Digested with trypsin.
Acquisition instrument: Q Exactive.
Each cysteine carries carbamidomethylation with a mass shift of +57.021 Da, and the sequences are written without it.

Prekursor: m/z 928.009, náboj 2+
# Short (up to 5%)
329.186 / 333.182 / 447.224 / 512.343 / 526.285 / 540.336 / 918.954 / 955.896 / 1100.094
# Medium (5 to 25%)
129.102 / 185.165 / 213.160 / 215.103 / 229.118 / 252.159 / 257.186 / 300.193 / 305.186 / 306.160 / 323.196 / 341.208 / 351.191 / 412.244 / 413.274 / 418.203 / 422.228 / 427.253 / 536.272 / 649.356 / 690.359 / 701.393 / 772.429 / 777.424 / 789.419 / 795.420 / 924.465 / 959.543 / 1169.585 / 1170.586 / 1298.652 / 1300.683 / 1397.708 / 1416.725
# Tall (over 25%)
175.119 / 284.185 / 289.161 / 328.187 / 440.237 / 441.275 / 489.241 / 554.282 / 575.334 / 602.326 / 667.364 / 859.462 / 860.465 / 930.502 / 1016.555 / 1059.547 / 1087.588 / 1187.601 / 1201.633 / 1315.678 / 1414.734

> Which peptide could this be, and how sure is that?
LDVLVNNAGVAVDGLVMR (99%)

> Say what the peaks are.
- 328.187: b(3)
- 1315.678: y(13)
- 1414.734: y(14)
- 1016.555: y(10)
- 860.465: y(8)
- 575.334: y(5)
- 1201.633: y(12)
- 175.119: y(1)
- 1087.588: y(11)
- 441.275: b(4)
- 229.118: b(2)
- 690.359: y(6)
- 213.160: internal VL
- 1298.652: y(13)-NH3
- 413.274: a(4)
- 427.253: internal DVLV
- 306.160: y(2)
- 959.543: y(9)
- 300.193: a(3)
- 789.419: y(7)
- 185.165: internal VL-CO
- 1397.708: y(14)-NH3
- 215.103: internal DV
- 540.336: b(5)
- 512.343: a(5)

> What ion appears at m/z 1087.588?
The peak at m/z 1087.588 belongs to y(11), i.e. the last 11 residues (AGVAVDGLVMR), charge 1+.

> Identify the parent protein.
3-oxoacyl-[acyl-carrier-protein] reductase (fabG, Q1D341), residues 86 to 103.